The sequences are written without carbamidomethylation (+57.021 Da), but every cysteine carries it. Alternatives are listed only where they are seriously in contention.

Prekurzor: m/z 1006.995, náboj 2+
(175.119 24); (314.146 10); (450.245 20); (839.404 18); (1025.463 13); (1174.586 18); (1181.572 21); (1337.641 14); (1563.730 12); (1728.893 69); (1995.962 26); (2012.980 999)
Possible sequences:
1) GQQYILERGEYPEFQR	90%
Modifications: none
Formula: C90H133N25O28
Monoisotopic mass: 2011.9752 Da
Share of listed intensity explained: 92%
Bond coverage: 7 of 15
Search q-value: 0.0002
Protein: Gamma-crystallin N-B (crygnb, Q6DGY7)
Location: 59-74
Organism: Danio rerio
Assignments:
y1 +R	175.119
y3 +FQ	450.245
y6 +YPE	839.404
y8 +GE	1025.463
y9 +R	1181.572
b3 +GQQ	314.146
b10	1174.586
b11 +Y	1337.641
b13 +PE	1563.730
precursor	2012.980

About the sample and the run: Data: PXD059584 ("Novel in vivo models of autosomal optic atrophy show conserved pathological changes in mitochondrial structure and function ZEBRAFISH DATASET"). The analysed material came from Danio rerio. Sample details: material: larval heads. The digestion used trypsin. For these measurements the instrument was Q Exactive. Multiply charged fragments may be listed at their singly charged m/z, since the data were charge-deconvoluted.